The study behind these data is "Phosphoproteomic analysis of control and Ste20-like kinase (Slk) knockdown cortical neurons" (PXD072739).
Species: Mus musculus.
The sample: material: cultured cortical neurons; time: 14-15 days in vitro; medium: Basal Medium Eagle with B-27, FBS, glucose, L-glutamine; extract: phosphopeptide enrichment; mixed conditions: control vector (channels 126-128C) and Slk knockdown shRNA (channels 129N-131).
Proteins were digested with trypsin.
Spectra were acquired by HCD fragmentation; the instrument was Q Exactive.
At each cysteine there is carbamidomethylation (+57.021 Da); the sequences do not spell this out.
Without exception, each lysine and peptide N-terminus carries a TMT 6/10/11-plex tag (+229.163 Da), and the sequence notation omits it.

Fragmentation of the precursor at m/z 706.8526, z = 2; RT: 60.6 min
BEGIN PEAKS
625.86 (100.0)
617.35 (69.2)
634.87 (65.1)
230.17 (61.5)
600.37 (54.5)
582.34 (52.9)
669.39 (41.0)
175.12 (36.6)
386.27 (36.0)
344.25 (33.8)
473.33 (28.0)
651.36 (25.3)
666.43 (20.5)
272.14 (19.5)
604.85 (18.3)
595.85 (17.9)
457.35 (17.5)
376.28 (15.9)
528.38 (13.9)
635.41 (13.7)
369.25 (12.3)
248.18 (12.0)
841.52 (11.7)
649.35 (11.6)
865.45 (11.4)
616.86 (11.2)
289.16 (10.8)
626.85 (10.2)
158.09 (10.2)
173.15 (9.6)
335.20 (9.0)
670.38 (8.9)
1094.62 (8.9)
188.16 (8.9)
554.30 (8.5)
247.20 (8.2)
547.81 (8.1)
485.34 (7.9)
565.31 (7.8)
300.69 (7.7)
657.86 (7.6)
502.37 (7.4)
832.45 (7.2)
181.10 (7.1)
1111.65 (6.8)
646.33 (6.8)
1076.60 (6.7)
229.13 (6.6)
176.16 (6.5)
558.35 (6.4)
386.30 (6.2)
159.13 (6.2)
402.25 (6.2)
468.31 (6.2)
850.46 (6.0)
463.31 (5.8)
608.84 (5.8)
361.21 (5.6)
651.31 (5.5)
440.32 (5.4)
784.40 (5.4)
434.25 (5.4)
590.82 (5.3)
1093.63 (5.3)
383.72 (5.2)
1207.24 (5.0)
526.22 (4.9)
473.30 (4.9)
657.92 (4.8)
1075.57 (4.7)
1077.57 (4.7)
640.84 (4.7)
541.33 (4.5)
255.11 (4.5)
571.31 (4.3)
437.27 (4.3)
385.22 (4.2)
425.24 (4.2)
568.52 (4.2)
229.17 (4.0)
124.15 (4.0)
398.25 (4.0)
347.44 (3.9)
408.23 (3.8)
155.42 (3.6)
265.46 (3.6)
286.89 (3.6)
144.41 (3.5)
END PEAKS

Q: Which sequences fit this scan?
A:
1. RVDS[Phospho]PM[Oxidation]LNR (99%)

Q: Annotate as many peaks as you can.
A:
ion	m/z
y1	175.12
y2	289.16
y3	402.25
y5	646.33
b1	386.27
b2	485.34
b3	600.37
y1-NH3	158.09
y2-NH3	272.14
y3-NH3	385.22
y5-CH4SO	582.34
b2-NH3	468.31
b4-H3PO4	669.39
b4-H3PO4(2+)	335.20
b5-H3PO4(2+)	383.72
a2	457.35
precursor-H3PO4(2+)	657.86
intact tag	230.17

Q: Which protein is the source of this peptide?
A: Serine/threonine-protein kinase BRSK2 (Brsk2, Q69Z98), residues 365 to 373.

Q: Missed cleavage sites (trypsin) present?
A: 1, C-terminal to R1.